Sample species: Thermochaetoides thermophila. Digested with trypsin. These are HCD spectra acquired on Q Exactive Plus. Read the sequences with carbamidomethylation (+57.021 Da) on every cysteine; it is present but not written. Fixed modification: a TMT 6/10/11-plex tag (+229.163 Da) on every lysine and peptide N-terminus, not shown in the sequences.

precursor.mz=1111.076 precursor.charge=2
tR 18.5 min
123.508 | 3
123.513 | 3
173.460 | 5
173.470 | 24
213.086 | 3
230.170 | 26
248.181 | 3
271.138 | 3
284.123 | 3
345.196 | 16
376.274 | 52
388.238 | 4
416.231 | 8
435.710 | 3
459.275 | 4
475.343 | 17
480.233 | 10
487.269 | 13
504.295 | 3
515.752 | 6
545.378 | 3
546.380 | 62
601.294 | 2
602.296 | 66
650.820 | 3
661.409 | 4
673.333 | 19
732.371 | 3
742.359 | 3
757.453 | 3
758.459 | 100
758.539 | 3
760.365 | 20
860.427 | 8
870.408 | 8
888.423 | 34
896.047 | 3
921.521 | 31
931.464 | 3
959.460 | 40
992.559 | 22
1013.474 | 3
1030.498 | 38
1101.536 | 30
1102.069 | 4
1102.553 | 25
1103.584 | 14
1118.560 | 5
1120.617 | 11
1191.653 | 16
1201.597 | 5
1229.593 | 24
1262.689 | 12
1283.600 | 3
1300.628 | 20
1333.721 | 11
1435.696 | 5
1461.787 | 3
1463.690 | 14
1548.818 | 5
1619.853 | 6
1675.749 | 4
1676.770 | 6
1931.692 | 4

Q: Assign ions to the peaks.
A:
mz,ion
376.274,y1 +K
475.343,y2 +V
546.380,y3 +A
661.409,y4 +D
758.459,y5 +P
921.521,y6 +Y
992.559,y7 +A
1120.617,y8 +Q
1191.653,y9 +A
1262.689,y10 +A
1333.721,y11 +A
1461.787,y12 +Q
1548.818,y13 +S
1619.853,y14 +A
345.196,b1 +D
416.231,b2 +A
487.269,b3 +A
602.296,b4 +D
673.333,b5 +A
760.365,b6 +S
888.423,b7 +Q
959.460,b8 +A
1030.498,b9 +A
1101.536,b10 +A
1229.593,b11 +Q
1300.628,b12 +A
1463.690,b13 +Y
1103.584,y8-NH3
742.359,b6-H2O
870.408,b7-H2O
1013.474,b9-NH3
1283.600,b12-NH3
388.238,a2
459.275,a3
732.371,a6
860.427,a7
931.464,a8
1201.597,a11
1435.696,a13
1102.069,prec-H2O 2+
1102.553,prec-NH3 2+
213.086,PD internal
271.138,QAA internal
284.123,PDA internal
230.170,intact tag

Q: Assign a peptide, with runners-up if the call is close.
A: DAADASQAAAQAYPDAVK
Estimated confidence: very high

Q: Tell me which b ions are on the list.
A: b1, b2, b3, b4, b5, b6, b7, b8, b9, b10, b11, b12 and b13.

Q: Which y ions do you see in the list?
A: y1, y2, y3, y4, y5, y6, y7, y8, y9, y10, y11, y12, y13 and y14.